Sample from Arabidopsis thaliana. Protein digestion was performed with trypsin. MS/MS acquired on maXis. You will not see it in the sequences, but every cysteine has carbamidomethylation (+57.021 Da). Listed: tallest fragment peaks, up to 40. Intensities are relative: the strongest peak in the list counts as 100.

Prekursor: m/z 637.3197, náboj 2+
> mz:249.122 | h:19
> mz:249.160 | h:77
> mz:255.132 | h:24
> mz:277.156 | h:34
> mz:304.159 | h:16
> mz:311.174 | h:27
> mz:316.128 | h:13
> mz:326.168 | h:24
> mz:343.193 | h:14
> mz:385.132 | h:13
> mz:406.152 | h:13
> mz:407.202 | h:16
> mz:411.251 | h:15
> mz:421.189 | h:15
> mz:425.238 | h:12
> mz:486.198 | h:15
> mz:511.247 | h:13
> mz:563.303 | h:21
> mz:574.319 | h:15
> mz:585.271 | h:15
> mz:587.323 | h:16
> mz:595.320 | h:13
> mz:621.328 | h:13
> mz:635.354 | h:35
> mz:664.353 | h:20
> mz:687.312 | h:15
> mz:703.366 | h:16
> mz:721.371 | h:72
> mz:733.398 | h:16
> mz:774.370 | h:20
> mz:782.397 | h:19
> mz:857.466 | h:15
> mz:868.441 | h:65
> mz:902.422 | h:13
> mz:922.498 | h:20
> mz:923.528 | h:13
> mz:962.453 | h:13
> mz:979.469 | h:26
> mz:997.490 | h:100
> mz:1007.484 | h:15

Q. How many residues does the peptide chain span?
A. 11 residues.

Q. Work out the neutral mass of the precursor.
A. Applying (m/z − 1.00728) × 2 yields 1272.625 Da.

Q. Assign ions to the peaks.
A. a2 (249.160), b2 (277.156), y5 (563.303), y6 (664.353), y7-18 (703.366), y7 (721.371), y8 (868.441), y9-18 (979.469), y9 (997.490)

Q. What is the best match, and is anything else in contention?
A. YIEFGTSSLEK (secure)

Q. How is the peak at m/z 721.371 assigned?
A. Ion y7 is the peak at m/z 721.371: the last 7 residues (GTSSLEK), charge 1+.

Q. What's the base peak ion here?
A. For m/z 997.490, the assignment is y9: the last 9 residues (EFGTSSLEK), charge 1+.